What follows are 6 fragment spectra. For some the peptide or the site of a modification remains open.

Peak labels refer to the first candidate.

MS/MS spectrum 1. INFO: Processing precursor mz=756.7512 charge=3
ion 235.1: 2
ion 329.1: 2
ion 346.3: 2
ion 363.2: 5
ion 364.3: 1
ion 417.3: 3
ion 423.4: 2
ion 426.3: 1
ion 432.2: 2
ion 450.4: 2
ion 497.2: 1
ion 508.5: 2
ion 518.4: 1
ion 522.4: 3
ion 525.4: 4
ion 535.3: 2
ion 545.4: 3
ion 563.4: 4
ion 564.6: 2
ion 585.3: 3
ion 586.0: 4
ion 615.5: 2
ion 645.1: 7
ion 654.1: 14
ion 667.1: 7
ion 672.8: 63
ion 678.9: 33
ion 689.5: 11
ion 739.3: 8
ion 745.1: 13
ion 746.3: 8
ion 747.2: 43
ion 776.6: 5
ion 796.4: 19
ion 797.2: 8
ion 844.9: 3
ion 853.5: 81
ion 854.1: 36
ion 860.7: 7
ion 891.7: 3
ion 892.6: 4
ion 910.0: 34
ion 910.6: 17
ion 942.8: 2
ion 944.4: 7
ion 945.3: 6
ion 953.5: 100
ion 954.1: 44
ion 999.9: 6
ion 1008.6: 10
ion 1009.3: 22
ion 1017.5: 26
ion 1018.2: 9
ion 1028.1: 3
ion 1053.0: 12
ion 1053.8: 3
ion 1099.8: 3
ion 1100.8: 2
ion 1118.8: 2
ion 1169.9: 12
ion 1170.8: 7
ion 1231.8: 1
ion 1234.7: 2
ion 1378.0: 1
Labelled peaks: 235.1 b2, 363.2 b3, 364.3 b3 13C, 432.2 b4-H2O, 535.3 a5, 545.4 b5-H2O, 563.4 b5, 585.3 y11++, 654.1 y12++, 678.9 y19+++, 689.5 y13++, 747.2 y14++, 776.6 b7, 796.4 y15++, 853.5 y16++, 860.7 y8, 910.0 y17++, 953.5 y18++, 1008.6 y19-H2O++, 1017.5 y19++, 1169.9 y11, 1170.8 y11 13C
Candidates, best first:
1. YAQSLNVN[Deamidated]AHPVIVGPITFVK (90%)
2. YAQSLN[Deamidated]VNAHPVIVGPITFVK (10%)
Localization is not certain.
Molecular formula: C106H166N26O29 | Residues the ladder does not order: Y1-A2, P11-I13, V14-K21

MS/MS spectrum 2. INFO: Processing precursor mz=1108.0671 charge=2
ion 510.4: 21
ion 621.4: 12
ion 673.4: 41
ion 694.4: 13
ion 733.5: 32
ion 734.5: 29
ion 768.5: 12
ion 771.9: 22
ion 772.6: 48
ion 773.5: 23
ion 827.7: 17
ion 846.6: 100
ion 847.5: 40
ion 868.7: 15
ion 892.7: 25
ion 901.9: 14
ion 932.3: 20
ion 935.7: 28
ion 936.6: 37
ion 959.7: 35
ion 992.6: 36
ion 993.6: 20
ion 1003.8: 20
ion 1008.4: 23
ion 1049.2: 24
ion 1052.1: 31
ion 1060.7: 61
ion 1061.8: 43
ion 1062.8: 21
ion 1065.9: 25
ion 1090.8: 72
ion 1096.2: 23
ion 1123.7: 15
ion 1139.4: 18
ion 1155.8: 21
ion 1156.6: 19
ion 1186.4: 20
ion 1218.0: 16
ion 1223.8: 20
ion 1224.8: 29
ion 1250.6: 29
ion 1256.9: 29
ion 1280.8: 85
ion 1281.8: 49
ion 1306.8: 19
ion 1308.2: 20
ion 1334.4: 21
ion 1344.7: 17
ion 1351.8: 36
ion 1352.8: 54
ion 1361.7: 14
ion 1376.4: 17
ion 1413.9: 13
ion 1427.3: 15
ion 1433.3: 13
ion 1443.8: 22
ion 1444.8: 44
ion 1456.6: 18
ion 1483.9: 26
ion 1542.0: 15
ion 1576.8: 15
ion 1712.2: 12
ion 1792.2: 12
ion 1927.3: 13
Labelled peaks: 510.4 b5, 673.4 b6, 733.5 y6, 772.6 b7, 773.5 b7 13C, 846.6 y7, 847.5 y7 13C, 935.7 b8, 959.7 y8, 992.6 b9, 993.6 b9 13C, 1060.7 y9, 1061.8 y9 13C, 1155.8 b10, 1156.6 b10 13C, 1223.8 y10, 1256.9 b11, 1280.8 y11, 1281.8 y11 13C, 1351.8 b12-H2O, 1443.8 y12
Candidates, best first:
1. [Delta:H(2)C(2)]-ALALDYVYGYTIINDITDR (85%)
Residues the ladder does not order: A1-D5, N14-R19

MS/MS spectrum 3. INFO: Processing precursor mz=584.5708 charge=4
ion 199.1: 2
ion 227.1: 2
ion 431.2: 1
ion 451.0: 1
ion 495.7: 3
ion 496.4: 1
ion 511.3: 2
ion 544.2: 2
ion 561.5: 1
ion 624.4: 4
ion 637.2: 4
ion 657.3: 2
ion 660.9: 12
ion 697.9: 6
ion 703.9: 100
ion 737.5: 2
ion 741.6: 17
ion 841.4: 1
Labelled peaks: 199.1 a2, 227.1 b2, 495.7 y9++, 544.2 y10-H2O++, 703.9 y19+++, 741.6 y20+++
Candidates, best first:
1. ILEAINPEK[Label:13C(6)15N(2)]DVDGFHPINIGK[Label:13C(6)15N(2)] (90%)
Molecular formula: C93[13C]12H167N23[15N]4O32 | Residues the ladder does not order: E3-D12, G13-K21

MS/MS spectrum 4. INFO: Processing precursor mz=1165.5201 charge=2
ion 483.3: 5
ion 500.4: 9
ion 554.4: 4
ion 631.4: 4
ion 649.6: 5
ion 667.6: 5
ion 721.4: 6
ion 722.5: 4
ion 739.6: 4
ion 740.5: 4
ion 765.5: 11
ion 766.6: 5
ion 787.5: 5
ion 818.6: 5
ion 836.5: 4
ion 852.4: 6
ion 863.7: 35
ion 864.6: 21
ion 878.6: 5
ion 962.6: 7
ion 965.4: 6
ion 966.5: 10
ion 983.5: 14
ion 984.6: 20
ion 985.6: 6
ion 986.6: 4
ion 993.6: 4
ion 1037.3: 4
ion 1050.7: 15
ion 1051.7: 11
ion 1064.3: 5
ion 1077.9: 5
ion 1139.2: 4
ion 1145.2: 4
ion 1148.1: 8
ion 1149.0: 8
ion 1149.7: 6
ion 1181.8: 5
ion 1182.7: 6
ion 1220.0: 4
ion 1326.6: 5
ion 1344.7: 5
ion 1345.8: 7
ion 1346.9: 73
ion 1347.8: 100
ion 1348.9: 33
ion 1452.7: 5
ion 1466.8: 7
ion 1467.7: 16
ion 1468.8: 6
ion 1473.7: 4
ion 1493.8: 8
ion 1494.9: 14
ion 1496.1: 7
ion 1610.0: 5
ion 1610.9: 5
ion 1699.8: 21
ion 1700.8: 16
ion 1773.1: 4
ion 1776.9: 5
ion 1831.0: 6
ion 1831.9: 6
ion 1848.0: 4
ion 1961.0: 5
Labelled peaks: 500.4 b4, 631.4 b5, 765.5 y7, 766.6 y7 13C, 878.6 y8, 993.6 y9, 1037.3 y18++, 1050.7 y10, 1051.7 y10 13C, 1149.7 b9, 1181.8 y11, 1326.6 y12-H2O, 1344.7 y12, 1452.7 b12, 1473.7 y13, 1699.8 y15, 1700.8 y15 13C, 1831.0 y16, 1831.9 y16 13C
Candidates, best first:
1. [Carbamidomethyl]-VTIEMPEEYMGDIMGDVTSR (40%)

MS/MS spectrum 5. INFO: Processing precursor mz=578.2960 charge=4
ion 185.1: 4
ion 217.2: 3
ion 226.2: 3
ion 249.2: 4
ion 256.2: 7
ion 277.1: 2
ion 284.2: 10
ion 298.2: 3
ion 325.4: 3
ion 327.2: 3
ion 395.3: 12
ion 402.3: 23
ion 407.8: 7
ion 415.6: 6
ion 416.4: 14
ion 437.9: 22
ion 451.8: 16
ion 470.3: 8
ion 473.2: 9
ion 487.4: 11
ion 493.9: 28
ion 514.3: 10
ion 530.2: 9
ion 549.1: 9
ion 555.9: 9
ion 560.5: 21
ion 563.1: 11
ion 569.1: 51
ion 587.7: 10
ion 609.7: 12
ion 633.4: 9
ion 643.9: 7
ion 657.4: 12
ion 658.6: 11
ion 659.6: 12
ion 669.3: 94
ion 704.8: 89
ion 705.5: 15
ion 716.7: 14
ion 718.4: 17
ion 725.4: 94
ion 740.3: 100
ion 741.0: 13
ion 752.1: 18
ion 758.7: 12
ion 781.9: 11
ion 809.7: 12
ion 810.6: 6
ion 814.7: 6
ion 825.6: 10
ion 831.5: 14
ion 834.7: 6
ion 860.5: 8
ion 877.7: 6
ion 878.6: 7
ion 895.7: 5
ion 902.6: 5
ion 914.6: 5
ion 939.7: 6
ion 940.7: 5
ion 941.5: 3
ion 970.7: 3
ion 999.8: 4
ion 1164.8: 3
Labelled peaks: 325.4 y3, 416.4 b7++, 451.8 b8++, 473.2 y8++, 487.4 b9++, 493.9 y13+++, 514.3 b4, 569.1 b10++, 587.7 y10++, 669.3 y11++, 704.8 y12++, 716.7 y19+++, 718.4 b6, 740.3 y13++, 741.0 b13++, 825.6 y15++, 831.5 b7, 902.6 b8
Candidates, best first:
1. YHNVFGIAAYDNDPLR[Label:13C(6)15N(4)]EGIK[Label:13C(6)15N(2)] (99%)
Molecular formula: C92[13C]12H154N22[15N]6O31 | Residues the ladder does not order: H2-V4, D11-N12, P14-E17, G18-K20

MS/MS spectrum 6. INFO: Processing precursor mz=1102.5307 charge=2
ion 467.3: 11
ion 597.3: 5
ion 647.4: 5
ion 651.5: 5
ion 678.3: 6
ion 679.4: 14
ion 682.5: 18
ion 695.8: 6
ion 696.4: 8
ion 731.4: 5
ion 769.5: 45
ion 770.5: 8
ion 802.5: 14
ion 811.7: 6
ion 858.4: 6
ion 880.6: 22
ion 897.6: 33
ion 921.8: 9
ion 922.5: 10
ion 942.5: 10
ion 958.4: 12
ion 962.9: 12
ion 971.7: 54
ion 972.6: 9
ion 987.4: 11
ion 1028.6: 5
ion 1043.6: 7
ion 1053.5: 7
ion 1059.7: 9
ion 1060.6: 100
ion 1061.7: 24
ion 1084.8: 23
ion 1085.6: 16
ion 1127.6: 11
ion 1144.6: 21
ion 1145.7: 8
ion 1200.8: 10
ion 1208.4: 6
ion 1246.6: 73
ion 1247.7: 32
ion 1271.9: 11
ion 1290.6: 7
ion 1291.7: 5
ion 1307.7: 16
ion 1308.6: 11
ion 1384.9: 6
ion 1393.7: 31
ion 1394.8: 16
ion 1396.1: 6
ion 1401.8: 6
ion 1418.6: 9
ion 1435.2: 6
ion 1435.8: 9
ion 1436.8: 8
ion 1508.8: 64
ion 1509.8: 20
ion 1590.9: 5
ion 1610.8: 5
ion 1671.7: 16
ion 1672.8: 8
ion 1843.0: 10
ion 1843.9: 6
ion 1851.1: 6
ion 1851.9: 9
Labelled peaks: 467.3 y4, 678.3 b6-H2O, 679.4 b6-NH3, 682.5 y6, 696.4 b6, 769.5 y7, 770.5 y7 13C, 880.6 y8-NH3, 897.6 y8, 921.8 y15++, 958.4 b8, 971.7 y16++, 1043.6 y9-NH3, 1060.6 y9, 1061.7 y9 13C, 1127.6 b9-NH3, 1144.6 b9, 1145.7 b9 13C, 1246.6 y10, 1247.7 y10 13C, 1290.6 b10-NH3, 1291.7 b10-NH3 13C, 1307.7 b10, 1308.6 b10 13C, 1393.7 y11, 1394.8 y11 13C, 1418.6 b11-NH3, 1435.8 b11, 1436.8 b11 13C, 1508.8 y12, 1509.8 y12 13C, 1671.7 y13, 1672.8 y13 13C, 1843.0 y15, 1843.9 y15 13C, 1851.1 b15
Candidates, best first:
1. VYVGNYDFWYQSSQLAQK[Label:13C(6)15N(2)] (99%)
Molecular formula: C97[13C]6H142N22[15N]2O30 | Residues the ladder does not order: V1-Y2, G4-N5, S13-Q14, A16-K18

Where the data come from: Species of origin: Staphylococcus aureus subsp. aureus str. Newman. Protein digestion was performed with trypsin. Fragment tolerance: 0.5 m/z.